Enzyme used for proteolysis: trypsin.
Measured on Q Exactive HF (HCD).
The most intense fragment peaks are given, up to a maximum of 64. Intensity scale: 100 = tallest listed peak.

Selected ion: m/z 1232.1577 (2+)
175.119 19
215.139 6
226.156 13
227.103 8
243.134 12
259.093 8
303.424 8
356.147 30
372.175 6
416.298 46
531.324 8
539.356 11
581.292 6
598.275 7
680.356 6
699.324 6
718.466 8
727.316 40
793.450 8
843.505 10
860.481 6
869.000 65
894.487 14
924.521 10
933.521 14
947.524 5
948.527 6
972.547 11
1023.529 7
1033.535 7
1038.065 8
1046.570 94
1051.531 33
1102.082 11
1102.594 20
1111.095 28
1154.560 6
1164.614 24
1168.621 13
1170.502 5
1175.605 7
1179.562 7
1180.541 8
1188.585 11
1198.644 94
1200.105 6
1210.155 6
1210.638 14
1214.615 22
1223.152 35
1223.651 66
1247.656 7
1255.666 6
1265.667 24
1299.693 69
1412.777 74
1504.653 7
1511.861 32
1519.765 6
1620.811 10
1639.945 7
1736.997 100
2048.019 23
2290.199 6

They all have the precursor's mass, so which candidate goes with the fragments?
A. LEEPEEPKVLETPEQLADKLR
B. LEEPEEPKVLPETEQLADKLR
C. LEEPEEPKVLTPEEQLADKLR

(C)
The number of matched b and y ions is 23 for A, 23 for B and 25 for C.

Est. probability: 0.99
Fragment assignments: 1736.997 y15, 1046.570 y18 2+, 1198.644 y10, 1412.777 y12, 1299.693 y11, 1223.651 precursor-NH3 2+, 869.000 y15 2+, 416.298 y3, 727.316 b6, 1223.152 precursor-H2O 2+, 1051.531 b9, 1511.861 y13, 356.147 int. EEP, 1111.095 y19 2+, 1265.667 b11, 1164.614 b10, 2048.019 b18, 175.119 y1, 933.521 y16 2+, 226.156 int. PK, 243.134 b2, 1102.082 y19-H2O 2+, 539.356 int. PKVLT, 972.547 y8, 1620.811 b14, 924.521 y16-H2O 2+, 843.505 y7, 227.103 int. EP, 259.093 int. EE, 531.324 y4, 1038.065 y18-NH3 2+, 1247.656 b11-H2O, 598.275 b5, 1639.945 y14, 1175.605 y20 2+, 699.324 a6, 215.139 a2, 860.481 y15-NH3 2+, 581.292 int. PEEPK, 372.175 b3